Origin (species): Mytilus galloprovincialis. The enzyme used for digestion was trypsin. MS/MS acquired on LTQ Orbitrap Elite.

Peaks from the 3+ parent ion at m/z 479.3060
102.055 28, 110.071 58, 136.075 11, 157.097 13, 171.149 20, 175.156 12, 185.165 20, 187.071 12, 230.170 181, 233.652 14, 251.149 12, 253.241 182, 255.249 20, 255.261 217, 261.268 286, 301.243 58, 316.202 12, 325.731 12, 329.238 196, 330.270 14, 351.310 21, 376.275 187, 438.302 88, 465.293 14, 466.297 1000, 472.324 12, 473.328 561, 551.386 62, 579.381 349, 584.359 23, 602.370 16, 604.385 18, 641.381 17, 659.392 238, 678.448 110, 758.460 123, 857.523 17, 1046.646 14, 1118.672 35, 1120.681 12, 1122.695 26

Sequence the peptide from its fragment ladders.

The uncharged mass of the precursor at m/z 479.3060 (3+) is 1434.896 Da.

y series | from C-terminus | start H2O + H+ (19.018):
y1 376.275: +357.257 = K(+229.16)
y2 473.328: +97.053 = P
y3 602.370: +129.042 = E
y4 659.392: +57.022 = G
y5 758.460: +99.068 = V
y6 857.523: +99.063 = V
MH+ exceeds the last y ion by 578.38, corresponding to a stretch of undetermined residues

The b-ion series, read from the N-terminus, with a start of 1.007 (one proton):
b1 329.238: +328.231 = V with the terminal +229.16
b2 466.297: +137.059 = H
b3 579.381: +113.084 = L/I
b4 678.448: +99.067 = V

The matching sequence is [TMT6plex]-VHLVVGEPK[TMT6plex], which has a calculated mass of 1434.896 Da. The ladders do not distinguish L from I.

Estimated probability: 0.99
Annotated peaks:
ion	m/z
y1	376.275
y2	473.328
y3	602.370
y4	659.392
y5	758.460
y6	857.523
b1	329.238
b2	466.297
b2++	233.652
b3	579.381
b4	678.448
y3-H2O	584.359
y4-H2O	641.381
a1	301.243
a2	438.302
a3	551.386
internal VG	157.097
internal GE	187.071
internal HL	251.149
imm(E)	102.055
imm(H)	110.071
cleaved tag	230.170